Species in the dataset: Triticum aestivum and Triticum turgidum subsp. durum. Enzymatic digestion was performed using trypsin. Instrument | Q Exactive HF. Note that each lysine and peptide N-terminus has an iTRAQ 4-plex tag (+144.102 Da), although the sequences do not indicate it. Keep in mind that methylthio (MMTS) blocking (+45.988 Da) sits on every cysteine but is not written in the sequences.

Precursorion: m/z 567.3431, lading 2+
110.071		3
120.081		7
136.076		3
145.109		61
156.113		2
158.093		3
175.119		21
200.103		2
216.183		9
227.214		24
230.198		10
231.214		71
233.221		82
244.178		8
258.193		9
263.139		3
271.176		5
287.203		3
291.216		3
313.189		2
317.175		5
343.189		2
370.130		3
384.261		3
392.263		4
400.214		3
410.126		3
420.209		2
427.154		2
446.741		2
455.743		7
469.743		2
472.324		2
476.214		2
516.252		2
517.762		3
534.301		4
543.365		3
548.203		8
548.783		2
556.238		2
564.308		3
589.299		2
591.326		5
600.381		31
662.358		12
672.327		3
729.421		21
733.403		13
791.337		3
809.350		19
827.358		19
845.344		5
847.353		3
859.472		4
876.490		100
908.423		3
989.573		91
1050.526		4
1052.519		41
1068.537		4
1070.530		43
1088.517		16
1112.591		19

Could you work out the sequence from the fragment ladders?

With m/z 567.3431 and charge 2+, the precursor has a neutral mass of 1132.672 Da.

Take water plus a proton (19.018) as the start and read the y series from the C-terminus:
y1 175.119: +156.101 = R
y ion 472.324: +297.205 = a gap (residues unknown)
y ion 543.365: +71.041 = A
y ion 600.381: +57.016 = G
y ion 729.421: +129.040 = E
y ion 876.490: +147.069 = F
The whole peptide (MH+) lies 257.19 above the last y ion, matching L/I with the terminal +144.10

Series: b; read from: N-terminus; start: a proton (1.007):
b1 258.193: +257.186 = L/I with the terminal +144.10
b3 534.301: +276.108 = possibly E + F
b4 591.326: +57.025 = G
b5 662.358: +71.032 = A
b6 733.403: +71.045 = A
Last b ion to whole peptide (MH+, less water): 382.27 = a gap (residues unknown)

Across the two ladders, b 733.403 to the complement of y 175.119: 226.16 = perhaps L/I + L/I

Result: LFEGAA<gap 226.16>R, incomplete where a mass is shown. L is written for L/I.

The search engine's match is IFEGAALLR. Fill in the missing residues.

226.16: LL, 226.168 by calculation
Whole peptide: calculated 1132.673 Da, measured 1132.672.

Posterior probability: 99%
Peak assignments:
120.081	Imm-F
145.109	whole tag
158.093	y1-NH3
175.119	y1
200.103	int(GAA)
230.198	a1
258.193	b1
271.176	y2-NH3
313.189	int(GAAL)
384.261	y3-NH3
472.324	y4
534.301	b3
543.365	y5
591.326	b4
600.381	y6
662.358	b5
729.421	y7
733.403	b6
859.472	y8-NH3
876.490	y8